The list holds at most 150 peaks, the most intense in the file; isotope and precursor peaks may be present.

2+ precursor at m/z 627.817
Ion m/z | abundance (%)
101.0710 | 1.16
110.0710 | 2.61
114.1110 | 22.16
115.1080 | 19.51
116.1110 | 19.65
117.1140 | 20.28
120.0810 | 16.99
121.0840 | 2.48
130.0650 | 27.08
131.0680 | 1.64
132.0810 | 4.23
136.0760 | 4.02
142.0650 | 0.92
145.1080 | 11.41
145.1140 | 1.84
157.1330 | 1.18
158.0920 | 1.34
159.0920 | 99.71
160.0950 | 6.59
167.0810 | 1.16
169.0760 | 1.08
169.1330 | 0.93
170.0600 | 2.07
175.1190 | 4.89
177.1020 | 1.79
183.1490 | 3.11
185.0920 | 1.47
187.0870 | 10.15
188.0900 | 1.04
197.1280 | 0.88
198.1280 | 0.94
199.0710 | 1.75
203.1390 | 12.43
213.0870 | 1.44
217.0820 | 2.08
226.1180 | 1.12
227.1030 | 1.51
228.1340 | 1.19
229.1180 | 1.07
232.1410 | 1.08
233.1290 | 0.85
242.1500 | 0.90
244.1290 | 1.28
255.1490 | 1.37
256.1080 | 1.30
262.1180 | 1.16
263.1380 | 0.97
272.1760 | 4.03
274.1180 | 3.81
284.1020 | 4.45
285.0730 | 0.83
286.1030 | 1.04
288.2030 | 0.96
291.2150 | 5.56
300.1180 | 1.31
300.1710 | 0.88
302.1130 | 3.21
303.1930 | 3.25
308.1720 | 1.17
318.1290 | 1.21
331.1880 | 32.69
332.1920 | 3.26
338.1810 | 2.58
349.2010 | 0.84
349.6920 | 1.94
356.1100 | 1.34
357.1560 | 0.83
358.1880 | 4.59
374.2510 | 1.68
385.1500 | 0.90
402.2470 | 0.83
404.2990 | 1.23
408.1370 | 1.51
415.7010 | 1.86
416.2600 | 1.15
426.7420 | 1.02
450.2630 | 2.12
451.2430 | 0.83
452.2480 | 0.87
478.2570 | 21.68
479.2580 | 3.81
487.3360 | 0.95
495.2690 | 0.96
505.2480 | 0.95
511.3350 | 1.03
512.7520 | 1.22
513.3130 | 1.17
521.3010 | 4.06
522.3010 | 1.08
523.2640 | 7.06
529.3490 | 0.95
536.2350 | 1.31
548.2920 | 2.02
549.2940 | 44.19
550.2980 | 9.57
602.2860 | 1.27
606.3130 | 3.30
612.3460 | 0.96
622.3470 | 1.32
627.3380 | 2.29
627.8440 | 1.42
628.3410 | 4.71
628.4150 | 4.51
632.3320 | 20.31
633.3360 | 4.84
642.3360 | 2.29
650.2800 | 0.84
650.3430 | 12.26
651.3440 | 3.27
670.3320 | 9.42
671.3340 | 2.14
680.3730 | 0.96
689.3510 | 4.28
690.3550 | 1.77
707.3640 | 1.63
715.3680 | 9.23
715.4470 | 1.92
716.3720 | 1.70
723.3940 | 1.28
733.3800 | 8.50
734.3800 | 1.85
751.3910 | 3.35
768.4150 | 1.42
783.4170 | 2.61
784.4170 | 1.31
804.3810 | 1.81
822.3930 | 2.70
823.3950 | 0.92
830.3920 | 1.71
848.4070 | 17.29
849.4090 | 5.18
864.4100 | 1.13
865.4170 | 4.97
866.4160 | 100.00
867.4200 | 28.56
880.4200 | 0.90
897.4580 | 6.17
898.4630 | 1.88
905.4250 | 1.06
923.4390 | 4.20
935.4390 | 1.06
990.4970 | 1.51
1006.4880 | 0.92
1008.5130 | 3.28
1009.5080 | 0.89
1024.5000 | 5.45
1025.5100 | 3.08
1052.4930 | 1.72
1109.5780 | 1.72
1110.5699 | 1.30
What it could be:
- (itraq4)-WFATTDWIA: 99%
Mods: an iTRAQ 4-plex tag on the N-terminus
Formula: C59[13C]3H83N12[15N]O15
Monoisotopic mass: 1253.6203 Da
Intensity explained: 71%
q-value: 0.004
Neutral mass: 1253.619 Da
Cleavage: one end was not made by the enzyme
Order not shown by the fragments: I8-A9
Matched peaks: 203.1390 y2 +IA | 331.1880 b1 +(itraq4)-W | 478.2570 b2 +F | 549.2940 b3 +A | 650.3430 b4 +T | 751.3910 b5 +T | 866.4160 b6 +D | 1052.4930 b7 +W | 632.3320 b4-H2O | 733.3800 b5-H2O | 848.4070 b6-H2O | 303.1930 a1 | 450.2630 a2 | 521.3010 a3 | 622.3470 a4 | 723.3940 a5 | 1024.5000 a7 | 199.0710 TD-H2O internal | 217.0820 TD internal | 272.1760 WI-CO internal | 274.1180 DW-CO internal | 300.1180 TTD-H2O internal | 300.1710 WI internal | 302.1130 DW internal | 318.1290 TTD internal | 120.0810 F immonium | 159.0920 W immonium | 145.1080 cleaved tag | 114.1110 reporter | 115.1080 reporter | 116.1110 reporter | 117.1140 reporter | 121.0840 F immonium M+1 | 160.0950 W immonium M+1 | 332.1920 b1 M+1 | 479.2580 b2 M+1 | 522.3010 a3 M+1 | 550.2980 b3 M+1 | 633.3360 b4-H2O M+1 | 651.3440 b4 M+1 | 734.3800 b5-H2O M+1 | 849.4090 b6-H2O M+1 | 867.4200 b6 M+1 | 1025.5100 a7 M+1

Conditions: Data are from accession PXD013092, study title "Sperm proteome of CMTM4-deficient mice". Species sampled: Mus musculus. Experimental condition: material: sperm; itraq mix: Cmtm4 knockout and wild type. The protease used was trypsin. Note that the instrument was Q Exactive.